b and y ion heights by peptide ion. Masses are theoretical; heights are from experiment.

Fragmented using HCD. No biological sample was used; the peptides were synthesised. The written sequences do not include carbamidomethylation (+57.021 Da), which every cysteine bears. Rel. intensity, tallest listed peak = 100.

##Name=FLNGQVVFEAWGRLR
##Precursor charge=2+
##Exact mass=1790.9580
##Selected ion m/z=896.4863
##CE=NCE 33
175.12 = 100.0 <y1>
1034.55 = 88.5 <y8>
887.48 = 83.5 <y7>
758.42 = 56.1 <b7>
758.44 = 56.1 <y6>
687.40 = 51.2 <y5>
766.41 = 49.0 <y13²⁺>
1232.69 = 46.0 <y10>
261.16 = 40.4 <b2>
1133.62 = 20.2 <y9>
822.95 = 18.1 <y14²⁺>
709.39 = 17.8 <y12²⁺>
288.20 = 14.7 <y2>
616.85 = 13.9 <y10²⁺>
560.28 = 11.3 <b5>

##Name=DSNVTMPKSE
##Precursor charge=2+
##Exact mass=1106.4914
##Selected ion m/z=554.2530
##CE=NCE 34
148.06 = 100.0 <y1>
460.24 = 90.4 <y4>
317.11 = 23.8 <b3>
692.33 = 23.0 <y6>
203.07 = 14.6 <b2>
591.28 = 13.8 <y5>
363.19 = 9.7 <y3>
416.18 = 7.9 <b4>
235.09 = 6.9 <y2>
791.40 = 4.0 <y7>
517.23 = 3.6 <b5>
905.44 = 2.0 <y8>
453.22 = 0.9 <y8²⁺>

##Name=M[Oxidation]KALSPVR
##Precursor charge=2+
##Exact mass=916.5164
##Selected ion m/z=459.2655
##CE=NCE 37
642.39 = 100.0 <y6>
571.36 = 61.9 <y5>
458.27 = 31.7 <y4>
175.12 = 26.4 <y1>
371.24 = 14.7 <y3>
276.14 = 14.6 <b2>
770.49 = 12.0 <y7>
347.17 = 10.6 <b3>
385.75 = 3.1 <y7²⁺>
274.19 = 1.3 <y2>
460.26 = 1.1 <b4>
547.29 = 0.9 <b5>

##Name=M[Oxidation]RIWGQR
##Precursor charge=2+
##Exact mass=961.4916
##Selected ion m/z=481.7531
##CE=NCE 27
175.12 = 100.0 <y1>
659.36 = 87.9 <y5>
788.39 = 67.9 <b6>
546.28 = 66.8 <y4>
360.20 = 40.2 <y3>
603.31 = 32.1 <b4>
417.23 = 25.3 <b3>
304.14 = 18.1 <b2>
408.24 = 17.1 <y6²⁺>
394.70 = 8.9 <b6²⁺>

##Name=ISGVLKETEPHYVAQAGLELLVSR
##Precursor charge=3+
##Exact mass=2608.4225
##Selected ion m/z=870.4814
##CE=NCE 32
957.53 = 100.0 <b9>
596.32 = 90.1 <b11²⁺>
1156.67 = 90.0 <y11>
1085.63 = 61.4 <y10>
891.48 = 60.2 <y16²⁺>
1255.74 = 53.5 <y12>
357.21 = 50.3 <b4>
886.54 = 47.3 <y8>
727.39 = 40.3 <b13²⁺>
175.12 = 39.7 <y1>
677.85 = 39.0 <b12²⁺>
826.94 = 37.3 <b15²⁺>
826.96 = 37.3 <y15²⁺>
201.12 = 35.7 <b2>
470.30 = 35.1 <b5>
1418.80 = 34.2 <y13>
543.32 = 31.1 <y10²⁺>
1070.57 = 27.9 <y19²⁺>
258.14 = 23.1 <b3>
762.91 = 16.5 <b14²⁺>
361.22 = 14.3 <y3>

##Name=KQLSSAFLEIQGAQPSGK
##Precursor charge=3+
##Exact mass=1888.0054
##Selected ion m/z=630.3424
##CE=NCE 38
388.22 = 100.0 <y4>
762.41 = 42.2 <b7>
644.34 = 41.8 <y7>
615.35 = 21.1 <b6>
1004.54 = 21.0 <b9>
875.50 = 16.3 <b8>
204.13 = 15.1 <y2>
291.17 = 12.7 <y3>
772.39 = 12.0 <y8>
885.48 = 8.0 <y9>
587.31 = 5.6 <y6>
516.28 = 3.8 <y5>
1014.52 = 3.3 <y10>
147.11 = 3.2 <y1>
257.16 = 2.5 <b2>
370.24 = 2.5 <b3>
544.31 = 2.4 <b5>
1117.63 = 1.9 <b10>
457.28 = 1.1 <b4>
443.24 = 0.9 <y9²⁺>
438.25 = 0.8 <b8²⁺>
1127.61 = 0.8 <y11>
386.70 = 0.8 <y8²⁺>

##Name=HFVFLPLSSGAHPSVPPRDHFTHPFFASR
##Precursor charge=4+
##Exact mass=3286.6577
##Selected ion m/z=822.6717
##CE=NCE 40
285.13 = 100.0 <b2>
175.12 = 64.1 <y1>
998.00 = 60.7 <y17²⁺>
724.38 = 35.3 <y6>
644.36 = 27.7 <b5>
856.43 = 27.4 <y14²⁺>
384.20 = 27.1 <b3>
1246.61 = 22.9 <y10>
531.27 = 21.5 <b4>
1322.66 = 18.2 <y24²⁺>
1217.59 = 13.9 <y22²⁺>
627.32 = 10.6 <y5>
949.48 = 10.2 <y16²⁺>
1130.56 = 9.8 <y20²⁺>
480.26 = 9.6 <y4>
1102.05 = 8.8 <y19²⁺>
861.44 = 8.3 <y7>
371.21 = 6.9 <b6²⁺>

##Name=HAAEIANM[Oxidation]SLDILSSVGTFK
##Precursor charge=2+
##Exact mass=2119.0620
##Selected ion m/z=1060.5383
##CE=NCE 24
209.10 = 100.0 <b2>
522.27 = 88.8 <b5>
452.25 = 70.4 <y4>
409.18 = 63.9 <b4>
593.30 = 54.9 <b6>
1598.81 = 53.4 <y15>
725.38 = 47.4 <y7>
838.47 = 42.0 <y8>
1266.69 = 38.2 <y12>
1282.61 = 36.2 <b12>
1395.69 = 34.9 <b13>
1527.77 = 34.1 <y14>
1911.97 = 33.9 <y18>
638.35 = 31.7 <y6>
951.55 = 31.6 <y9>
1169.53 = 31.4 <b11>
1066.58 = 30.9 <y10>
854.38 = 29.7 <b8>
707.35 = 27.8 <b7>
280.14 = 26.4 <b3>
1711.89 = 24.2 <y16>
294.18 = 24.1 <y2>
1054.50 = 21.7 <b10>
551.32 = 21.1 <y5>
1413.73 = 17.1 <y13>
1668.83 = 14.2 <b16>
698.35 = 13.8 <b13²⁺>
641.81 = 13.6 <b12²⁺>
1840.94 = 13.0 <y17>
1482.73 = 10.9 <b14>
1179.66 = 10.7 <y11>
395.23 = 10.6 <y3>
941.41 = 9.4 <b9>
1826.90 = 9.2 <b18>
956.49 = 8.3 <y18²⁺>
147.11 = 6.5 <y1>
1725.85 = 5.4 <b17>
1569.76 = 4.9 <b15>
834.92 = 3.9 <b16²⁺>

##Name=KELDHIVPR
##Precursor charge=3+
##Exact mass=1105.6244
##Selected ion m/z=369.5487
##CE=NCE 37
484.32 = 100.0 <y4>
371.24 = 99.6 <y3>
272.17 = 91.6 <y2>
175.12 = 73.1 <y1>
621.38 = 30.3 <y5>
311.20 = 29.4 <y5²⁺>
736.40 = 18.6 <b6>
736.41 = 18.6 <y6>
623.31 = 11.8 <b5>
486.26 = 11.5 <b4>
368.70 = 8.6 <b6²⁺>
368.71 = 8.6 <y6²⁺>
258.14 = 2.3 <b2>
489.77 = 1.9 <y8²⁺>
312.16 = 1.4 <b5²⁺>
425.25 = 1.3 <y7²⁺>
849.49 = 1.1 <y7>

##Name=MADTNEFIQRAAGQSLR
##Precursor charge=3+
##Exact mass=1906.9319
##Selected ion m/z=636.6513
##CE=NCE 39
795.92 = 100.0 <y14²⁺>
853.43 = 93.2 <y15²⁺>
175.12 = 69.6 <y1>
888.95 = 60.9 <y16²⁺>
623.85 = 59.2 <y11²⁺>
745.40 = 46.5 <y13²⁺>
702.39 = 35.8 <y7>
688.38 = 33.2 <y12²⁺>
203.08 = 27.9 <b2>
550.32 = 26.0 <y10²⁺>
631.35 = 19.9 <y6>
560.32 = 17.0 <y5>
318.11 = 16.0 <b3>
493.78 = 15.5 <y9²⁺>
429.75 = 8.5 <y8²⁺>
375.24 = 7.7 <y3>
288.20 = 6.9 <y2>
503.29 = 4.1 <y4>

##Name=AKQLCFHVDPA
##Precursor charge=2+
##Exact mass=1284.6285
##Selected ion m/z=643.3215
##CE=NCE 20
187.11 = 100.0 <y2>
1099.54 = 73.4 <b9>
550.27 = 58.0 <b9²⁺>
302.13 = 26.0 <y3>
200.14 = 20.0 <b2>
984.51 = 19.6 <b8>
1086.50 = 18.7 <y9>
958.45 = 11.4 <y8>
845.36 = 10.7 <y7>
685.33 = 8.6 <y6>
328.20 = 8.6 <b3>
598.80 = 8.4 <b10²⁺>
538.26 = 8.1 <y5>
441.28 = 7.9 <b4>
607.80 = 7.1 <y10²⁺>
601.31 = 7.0 <b5>
748.38 = 6.6 <b6>
885.44 = 6.1 <b7>
492.76 = 4.7 <b8²⁺>
543.76 = 3.2 <y9²⁺>
401.20 = 2.5 <y4>
443.22 = 2.1 <b7²⁺>

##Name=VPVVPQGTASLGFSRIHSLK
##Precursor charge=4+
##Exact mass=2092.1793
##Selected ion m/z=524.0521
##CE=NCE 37
522.80 = 100.0 <y9²⁺>
296.20 = 99.3 <b3>
395.27 = 99.1 <b4>
197.13 = 94.9 <b2>
622.86 = 94.5 <y11²⁺>
658.38 = 56.4 <y12²⁺>
1044.59 = 48.3 <y9>
579.34 = 47.1 <y10²⁺>
347.23 = 38.5 <y3>
147.11 = 37.2 <y1>
737.41 = 33.7 <y14²⁺>
260.20 = 21.7 <y2>
484.29 = 17.3 <y4>
840.51 = 14.8 <y7>
494.29 = 13.3 <y8²⁺>
677.40 = 13.1 <b7>
708.90 = 12.3 <y13²⁺>
987.57 = 12.2 <y8>
492.32 = 10.6 <b5>
1244.71 = 9.5 <y11>
899.50 = 9.0 <y17²⁺>
1157.68 = 8.9 <y10>
620.38 = 8.8 <b6>
849.97 = 7.9 <y16²⁺>
566.98 = 5.3 <y16³⁺>
801.44 = 5.0 <y15²⁺>
420.76 = 3.3 <y7²⁺>
386.56 = 3.0 <y10³⁺>
778.45 = 2.9 <b8>
597.37 = 2.7 <y5>
753.47 = 2.7 <y6>
849.48 = 2.6 <b9>
917.50 = 2.5 <b18²⁺>

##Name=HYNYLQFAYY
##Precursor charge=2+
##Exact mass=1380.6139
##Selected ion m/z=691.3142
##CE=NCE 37
819.38 = 100.0 <b6>
578.24 = 92.2 <b4>
691.31 = 68.8 <y5>
691.32 = 68.8 <b5>
301.13 = 38.9 <b2>
345.14 = 35.4 <y2>
182.08 = 34.2 <y1>
415.17 = 26.8 <b3>
966.45 = 21.9 <b7>
346.16 = 15.2 <b5²⁺>
1037.48 = 12.4 <b8>
967.46 = 6.7 <y7>
519.25 = 3.5 <b8²⁺>
410.19 = 3.2 <b6²⁺>
416.18 = 2.8 <y3>
483.73 = 2.8 <b7²⁺>